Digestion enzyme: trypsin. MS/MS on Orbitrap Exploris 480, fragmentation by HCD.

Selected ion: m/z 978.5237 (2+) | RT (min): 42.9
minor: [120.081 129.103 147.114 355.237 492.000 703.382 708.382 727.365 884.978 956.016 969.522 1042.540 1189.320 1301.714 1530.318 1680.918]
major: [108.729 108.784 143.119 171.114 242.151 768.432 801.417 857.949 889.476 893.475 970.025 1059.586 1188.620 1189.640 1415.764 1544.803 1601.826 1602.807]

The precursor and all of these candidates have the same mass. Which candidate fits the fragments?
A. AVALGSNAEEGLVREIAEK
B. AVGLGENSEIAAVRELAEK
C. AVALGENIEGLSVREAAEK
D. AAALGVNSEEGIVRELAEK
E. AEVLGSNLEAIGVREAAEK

C (AVALGENIEGLSVREAAEK). b and y ions that find a matching peak: 10 for A, 4 for B, 18 for C, 2 for D and 3 for E.

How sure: good
Annotation:
147.114 → y1
703.382 → y6
889.476 → y8
1059.586 → y10
1188.620 → y11
1301.714 → y12
1415.764 → y13
708.382 → y13++
1544.803 → y14
1601.826 → y15
801.417 → y15++
857.949 → y16++
893.475 → y17++
171.114 → b2
242.151 → b3
355.237 → b4
768.432 → b8
1680.918 → b17
129.103 → y1-H2O
143.119 → a2
969.522 → prec-H2O++
970.025 → prec-NH3++